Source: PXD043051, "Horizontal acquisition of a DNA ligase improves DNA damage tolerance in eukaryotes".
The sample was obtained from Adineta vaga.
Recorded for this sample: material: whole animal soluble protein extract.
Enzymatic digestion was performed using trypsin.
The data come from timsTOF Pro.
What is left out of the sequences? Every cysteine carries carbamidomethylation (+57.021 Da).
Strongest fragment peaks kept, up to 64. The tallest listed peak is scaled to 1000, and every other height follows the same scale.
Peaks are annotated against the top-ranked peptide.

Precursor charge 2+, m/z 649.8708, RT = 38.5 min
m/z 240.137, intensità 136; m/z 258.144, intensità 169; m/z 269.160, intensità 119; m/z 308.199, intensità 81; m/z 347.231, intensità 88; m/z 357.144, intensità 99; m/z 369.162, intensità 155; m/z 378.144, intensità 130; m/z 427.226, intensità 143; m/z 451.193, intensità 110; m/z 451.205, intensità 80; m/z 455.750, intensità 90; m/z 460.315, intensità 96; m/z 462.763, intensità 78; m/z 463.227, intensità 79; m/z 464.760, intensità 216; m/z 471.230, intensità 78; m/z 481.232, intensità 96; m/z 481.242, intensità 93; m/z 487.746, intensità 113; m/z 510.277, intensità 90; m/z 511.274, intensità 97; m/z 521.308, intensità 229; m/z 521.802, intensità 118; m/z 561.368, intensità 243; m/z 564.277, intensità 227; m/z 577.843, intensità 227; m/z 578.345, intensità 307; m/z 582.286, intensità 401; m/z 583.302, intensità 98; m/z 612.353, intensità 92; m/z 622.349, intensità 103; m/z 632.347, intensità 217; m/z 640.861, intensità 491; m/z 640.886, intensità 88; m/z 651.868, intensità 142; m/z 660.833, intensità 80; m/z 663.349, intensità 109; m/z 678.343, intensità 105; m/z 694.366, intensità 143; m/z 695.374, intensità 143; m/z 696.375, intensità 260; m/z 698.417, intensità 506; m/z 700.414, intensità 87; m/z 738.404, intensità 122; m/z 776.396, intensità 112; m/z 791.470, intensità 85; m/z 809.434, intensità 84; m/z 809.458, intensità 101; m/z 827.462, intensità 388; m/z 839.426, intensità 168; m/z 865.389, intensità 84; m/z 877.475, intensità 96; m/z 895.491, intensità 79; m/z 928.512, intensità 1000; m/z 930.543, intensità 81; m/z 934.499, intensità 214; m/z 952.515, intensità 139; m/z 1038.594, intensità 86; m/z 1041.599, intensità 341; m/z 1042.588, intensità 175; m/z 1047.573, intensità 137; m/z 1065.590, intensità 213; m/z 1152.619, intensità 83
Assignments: b3-H2O = 240.137; b3 = 258.144; y3 = 347.231; y8-H2O++ = 455.750; y4 = 460.315; y8++ = 464.760; int(LTEH) = 481.242; y9++ = 521.308; y5 = 561.368; y10++ = 577.843; y10++ iso1 = 578.345; b6-H2O = 583.302; y11-H2O++ = 612.353; p-H2O++ = 640.861; y6 = 698.417; y7-H2O = 809.458; y7 = 827.462; b8 = 839.426; y8 = 928.512; b9-H2O = 934.499; b9 = 952.515; y9 = 1041.599; b10-H2O = 1047.573; b10 = 1065.590; b11 = 1152.619
Proposed peptides:
#1 GSLLTEHTLISK	near certain, 99%
PTMs: none; Formula: C57H99N15O19; Monoisotopic mass: 1297.7242 Da; Precursor error: +2.2 ppm; Intensity explained: 55%; Bond coverage: 10 of 11; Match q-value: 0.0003